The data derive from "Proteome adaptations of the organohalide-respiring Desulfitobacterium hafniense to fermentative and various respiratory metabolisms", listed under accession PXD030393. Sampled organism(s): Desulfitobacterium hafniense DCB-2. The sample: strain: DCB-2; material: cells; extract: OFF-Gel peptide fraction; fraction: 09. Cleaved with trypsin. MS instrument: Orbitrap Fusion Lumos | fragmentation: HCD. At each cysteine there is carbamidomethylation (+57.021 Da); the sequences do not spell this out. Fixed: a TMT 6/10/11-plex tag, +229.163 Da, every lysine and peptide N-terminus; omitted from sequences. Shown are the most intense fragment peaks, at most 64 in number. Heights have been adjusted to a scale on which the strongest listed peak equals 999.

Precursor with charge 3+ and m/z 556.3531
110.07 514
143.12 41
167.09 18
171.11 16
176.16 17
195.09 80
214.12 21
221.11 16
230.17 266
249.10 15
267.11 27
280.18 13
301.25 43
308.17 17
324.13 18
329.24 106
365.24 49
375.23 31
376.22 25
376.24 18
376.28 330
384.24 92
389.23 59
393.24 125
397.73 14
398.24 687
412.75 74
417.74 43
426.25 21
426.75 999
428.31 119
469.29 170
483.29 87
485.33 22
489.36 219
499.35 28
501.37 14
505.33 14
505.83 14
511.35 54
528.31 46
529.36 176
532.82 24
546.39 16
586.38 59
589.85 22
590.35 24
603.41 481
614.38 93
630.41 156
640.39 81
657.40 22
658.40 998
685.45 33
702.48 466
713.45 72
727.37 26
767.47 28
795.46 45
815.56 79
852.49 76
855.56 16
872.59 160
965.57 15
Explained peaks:
- y1 +K, 376.28
- y2 +L, 489.36
- y3 +N, 603.41
- y4 +V, 702.48
- y5 +I, 815.56
- y6 +G, 872.59
- y7++ +H, 505.33
- b1 +V, 329.24
- b2 +V, 428.31
- b3 +T, 529.36
- b4 +E, 658.40
- b5 +H, 795.46
- b5++, 398.24
- b6 +G, 852.49
- b6++, 426.75
- b7 +I, 965.57
- b7++, 483.29
- b8++ +V, 532.82
- b9++ +N, 589.85
- y3-NH3, 586.38
- y4-NH3, 685.45
- y6-NH3, 855.56
- b3-H2O, 511.35
- b4-H2O, 640.39
- b5-H2O++, 389.23
- b6-H2O++, 417.74
- a1, 301.25
- a3, 501.37
- a4, 630.41
- a5, 767.47
- int GI-CO, 143.12
- int HG-CO, 167.09
- int GI, 171.11
- int HG, 195.09
- int VN, 214.12
- int EH-H2O, 249.10
- int EH, 267.11
- int HGI, 308.17
- int EHG, 324.13
- imm H, 110.07
- cleaved tag, 230.17
- y7++ isotope, 505.83
- b9++ isotope, 590.35
First choice: VVTEHGIVNLK [0.99]
Calculated monoisotopic mass: 1666.0183 Da; Mass error: +11.5 ppm; Intensity explained: 87%; Source protein: Probable butyrate:acetyl-CoA coenzyme A-transferase (Dhaf_2858, B8FXG2); Location: 396-406; Organism: Desulfitobacterium hafniense; Measured neutral mass: 1666.037 Da